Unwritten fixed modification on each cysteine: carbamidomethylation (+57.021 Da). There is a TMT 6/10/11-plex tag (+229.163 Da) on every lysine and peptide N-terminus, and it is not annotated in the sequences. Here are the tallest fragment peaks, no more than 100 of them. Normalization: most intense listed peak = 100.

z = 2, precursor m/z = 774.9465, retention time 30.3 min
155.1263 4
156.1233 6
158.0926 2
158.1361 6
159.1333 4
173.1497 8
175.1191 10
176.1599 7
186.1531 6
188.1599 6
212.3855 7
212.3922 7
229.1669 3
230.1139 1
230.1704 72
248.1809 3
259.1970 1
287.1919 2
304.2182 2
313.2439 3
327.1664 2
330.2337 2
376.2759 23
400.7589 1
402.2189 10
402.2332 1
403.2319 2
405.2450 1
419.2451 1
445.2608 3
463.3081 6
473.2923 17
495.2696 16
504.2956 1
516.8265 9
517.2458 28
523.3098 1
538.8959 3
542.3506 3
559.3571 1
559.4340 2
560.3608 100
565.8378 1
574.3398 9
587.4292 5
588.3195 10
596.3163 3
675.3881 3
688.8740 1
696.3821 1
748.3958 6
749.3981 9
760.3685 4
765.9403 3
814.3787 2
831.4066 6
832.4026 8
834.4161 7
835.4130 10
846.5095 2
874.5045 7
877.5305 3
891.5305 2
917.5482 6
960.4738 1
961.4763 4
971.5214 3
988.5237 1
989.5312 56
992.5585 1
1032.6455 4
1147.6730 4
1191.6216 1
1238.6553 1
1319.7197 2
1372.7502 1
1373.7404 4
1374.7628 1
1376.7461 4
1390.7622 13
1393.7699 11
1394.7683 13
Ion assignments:
230.1704  tag ion
259.1970  a1
287.1919  b1
376.2759  y1
402.2189  b2
463.3081  y2
473.2923  internal-DK
495.2696  b5(2+)
516.8265  y5(2+)
517.2458  b3
542.3506  y3-18
560.3608  y3
574.3398  y6(2+)
588.3195  internal-DDK
675.3881  y4
765.9403  p-18(2+)
846.5095  a4
874.5045  b4
971.5214  b5-18
989.5312  b5
1032.6455  y5
1147.6730  y6
Hits:
#1 GDDKDPSK - 0.99
Modifications: only the fixed ones | Elemental formula: C58[13C]12H116N13[15N]3O22 | Theoretical neutral mass: 1547.8764 Da | Mass error: +1.3 ppm | Backbone bonds with an ion: 7 of 7 | Observed mass: 1547.878 Da | Order not fixed by the main ion series: none

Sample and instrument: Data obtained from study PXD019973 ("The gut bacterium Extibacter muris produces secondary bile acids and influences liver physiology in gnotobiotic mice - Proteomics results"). Source organism: Mus musculus. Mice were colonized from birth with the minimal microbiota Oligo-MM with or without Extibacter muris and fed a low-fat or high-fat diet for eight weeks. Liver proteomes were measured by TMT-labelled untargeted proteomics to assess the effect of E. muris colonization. Experimental condition: material: liver. Enzyme used for proteolysis: trypsin. Note that the instrument was Q Exactive HF.